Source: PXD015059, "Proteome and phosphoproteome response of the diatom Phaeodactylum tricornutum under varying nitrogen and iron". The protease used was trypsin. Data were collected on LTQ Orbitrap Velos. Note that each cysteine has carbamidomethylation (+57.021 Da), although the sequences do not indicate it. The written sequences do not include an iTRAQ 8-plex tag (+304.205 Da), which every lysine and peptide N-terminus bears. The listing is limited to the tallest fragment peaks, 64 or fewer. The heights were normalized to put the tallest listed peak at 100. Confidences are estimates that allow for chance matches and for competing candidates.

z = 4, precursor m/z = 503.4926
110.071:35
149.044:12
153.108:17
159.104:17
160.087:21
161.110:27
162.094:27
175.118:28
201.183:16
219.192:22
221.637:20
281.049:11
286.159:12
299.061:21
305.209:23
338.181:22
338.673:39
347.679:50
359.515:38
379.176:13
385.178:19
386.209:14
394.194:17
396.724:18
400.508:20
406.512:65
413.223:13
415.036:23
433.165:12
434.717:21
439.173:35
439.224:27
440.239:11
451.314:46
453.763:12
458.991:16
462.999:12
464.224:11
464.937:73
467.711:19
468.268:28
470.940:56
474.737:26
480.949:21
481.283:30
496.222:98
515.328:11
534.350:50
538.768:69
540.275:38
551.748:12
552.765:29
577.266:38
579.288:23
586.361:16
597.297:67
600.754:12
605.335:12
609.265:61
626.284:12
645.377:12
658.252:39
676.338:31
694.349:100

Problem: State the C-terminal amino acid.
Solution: That is lysine (K).

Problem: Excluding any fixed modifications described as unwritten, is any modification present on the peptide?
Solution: Yes, it bears oxidation on M5, oxidation on M8 and phosphorylation on T10.

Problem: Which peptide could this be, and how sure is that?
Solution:
1. HETDM(+15.99)GIM(+15.99)QT(+79.97)K - 99%

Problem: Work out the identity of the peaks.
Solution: 451.314 -> y1, 221.637 -> b1 2+, 286.159 -> b2 2+, 394.194 -> b4 2+, 467.711 -> b5 2+, 496.222 -> b6 2+, 552.765 -> b7 2+, 626.284 -> b8 2+, 534.350 -> y2-H3PO4, 110.071 -> imm. H, 305.209 -> intact tag

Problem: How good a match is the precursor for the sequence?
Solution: m/z calculated: 503.4926. Resulting error: 0.0 ppm.

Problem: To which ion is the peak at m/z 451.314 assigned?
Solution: That's y1 at m/z 451.314, in other words the last residue (K), charge 1+.

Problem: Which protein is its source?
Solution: Uncharacterized protein (PHATRDRAFT_25067, B7FR38), residues 261 to 271.

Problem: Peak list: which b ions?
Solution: b1, b2, b4, b5, b6, b7 and b8.